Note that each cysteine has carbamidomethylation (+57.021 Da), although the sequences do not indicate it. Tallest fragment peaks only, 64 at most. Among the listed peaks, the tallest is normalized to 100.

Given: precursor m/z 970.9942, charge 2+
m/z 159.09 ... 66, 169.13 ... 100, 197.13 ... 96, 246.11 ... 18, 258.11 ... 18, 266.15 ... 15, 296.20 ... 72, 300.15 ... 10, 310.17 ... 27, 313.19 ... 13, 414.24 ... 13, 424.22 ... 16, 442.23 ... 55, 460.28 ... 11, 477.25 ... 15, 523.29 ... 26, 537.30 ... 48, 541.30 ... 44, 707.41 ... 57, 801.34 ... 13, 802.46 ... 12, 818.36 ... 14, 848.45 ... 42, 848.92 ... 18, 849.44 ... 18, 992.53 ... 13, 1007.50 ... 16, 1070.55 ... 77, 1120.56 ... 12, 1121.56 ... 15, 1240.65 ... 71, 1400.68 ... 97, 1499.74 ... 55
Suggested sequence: TGSPVVCGITFDGLNIYK
P(correct): 0.90
Elemental formula: C87H137N21O27S; Mass error: +1.3 ppm; Explained intensity: 77%; Backbone bonds with an ion: 8 of 17; Protein match: FERM domain-containing protein (TRIADDRAFT_29123, B3S533)
What each peak is: 169.13 (int(PV-28)), 1400.68 (y12), 197.13 (int(PV)), 1070.55 (y9), 296.20 (int(PVV)), 1240.65 (y11), 707.41 (y6), 442.23 (b5), 1499.74 (y13), 537.30 (y4), 541.30 (b6), 848.45 (y15^2), 310.17 (y2), 523.29 (b6-18), 246.11 (b3), 424.22 (b5-18), 414.24 (a5)

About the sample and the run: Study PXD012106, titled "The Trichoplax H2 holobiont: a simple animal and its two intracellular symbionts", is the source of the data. organism=Trichoplax sp. H2. Recorded for this sample: material: whole animals. Digestion was done with trypsin. The spectra come from Q Exactive, and fragmentation was by HCD.